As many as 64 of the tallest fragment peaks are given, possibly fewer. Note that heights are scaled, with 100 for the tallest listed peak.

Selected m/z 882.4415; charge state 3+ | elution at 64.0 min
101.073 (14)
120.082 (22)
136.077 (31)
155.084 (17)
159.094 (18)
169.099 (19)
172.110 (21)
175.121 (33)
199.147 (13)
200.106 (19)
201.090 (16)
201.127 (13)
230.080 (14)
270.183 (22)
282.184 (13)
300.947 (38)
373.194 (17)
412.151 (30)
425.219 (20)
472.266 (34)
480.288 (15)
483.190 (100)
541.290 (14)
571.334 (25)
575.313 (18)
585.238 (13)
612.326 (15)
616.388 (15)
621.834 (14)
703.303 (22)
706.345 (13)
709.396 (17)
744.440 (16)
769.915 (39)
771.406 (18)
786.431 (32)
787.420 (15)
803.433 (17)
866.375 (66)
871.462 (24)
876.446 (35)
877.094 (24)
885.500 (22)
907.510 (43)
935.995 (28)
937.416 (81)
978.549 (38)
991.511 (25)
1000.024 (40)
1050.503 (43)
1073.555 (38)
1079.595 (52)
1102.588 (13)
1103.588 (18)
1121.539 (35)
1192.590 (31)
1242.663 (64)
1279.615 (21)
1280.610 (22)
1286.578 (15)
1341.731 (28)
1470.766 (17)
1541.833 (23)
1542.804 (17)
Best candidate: QADNAFQETVAEVYTAYQAELKR (0.99)
Modifications: none
Calculated mass: 2644.2769 Da
Error: +9.7 ppm
Backbone bonds with an ion: 15 of 22
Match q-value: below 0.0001
Measured neutral mass: 2644.303 Da
Order not shown by the fragments: Q1-A2, D3-A5, T9-V10, A19-K22
Assignments: 175.121 y1 +R | 616.388 y5 | 744.440 y6 +Q | 907.510 y7 +Y | 978.549 y8 +A | 1079.595 y9 +T | 1242.663 y10 +Y | 621.834 y10++ | 1341.731 y11 +V | 1470.766 y12 +E | 1541.833 y13 +A | 771.406 y13++ | 871.462 y15++ +TV | 935.995 y16++ +E | 1000.024 y17++ +Q | 1073.555 y18++ +F | 200.106 b2 +QA | 991.511 y17-NH3++ | 412.151 b4-NH3 | 483.190 b5-NH3 | 1286.578 b12-H2O | 101.073 a1 | 172.110 a2 | 876.446 precursor-H2O+++ | 201.090 AE internal | 201.127 TV internal | 230.080 DN internal | 120.082 F immonium | 136.077 Y immonium

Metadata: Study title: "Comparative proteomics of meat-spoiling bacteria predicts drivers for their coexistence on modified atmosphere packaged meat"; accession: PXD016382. The sample: material: bacterial cells; medium: meat simulation medium; time: exponential growth phase. Cleavage enzyme: trypsin. Fragment spectra were generated by HCD and measured on Q Exactive HF-X.